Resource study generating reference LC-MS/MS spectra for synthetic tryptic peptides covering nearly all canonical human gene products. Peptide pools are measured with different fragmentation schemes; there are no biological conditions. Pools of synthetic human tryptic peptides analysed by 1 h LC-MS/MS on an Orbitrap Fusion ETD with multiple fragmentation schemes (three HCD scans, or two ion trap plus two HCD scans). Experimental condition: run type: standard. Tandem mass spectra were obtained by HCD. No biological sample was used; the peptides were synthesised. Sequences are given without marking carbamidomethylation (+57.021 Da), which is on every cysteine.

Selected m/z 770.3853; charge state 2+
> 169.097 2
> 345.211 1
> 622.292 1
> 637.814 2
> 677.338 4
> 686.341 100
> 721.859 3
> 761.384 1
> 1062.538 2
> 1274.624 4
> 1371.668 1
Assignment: PAPPDGSQEKTSPTK, probability 90%
Mods: none
Theoretical neutral mass: 1538.7577 Da
Precursor mass error: -1.0 ppm
Explained intensity: 100%
Bonds covered: 6 of 14
Precursor neutral mass: 1538.756 Da
Peak labels: y3 = 345.211; y10 = 1062.538; y12 = 1274.624; y12^2+ = 637.814; y13 = 1371.668; y13^2+ = 686.341; y14^2+ = 721.859; b2 = 169.097; b7 = 622.292; y13-18^2+ = 677.338; precursor-18^2+ = 761.384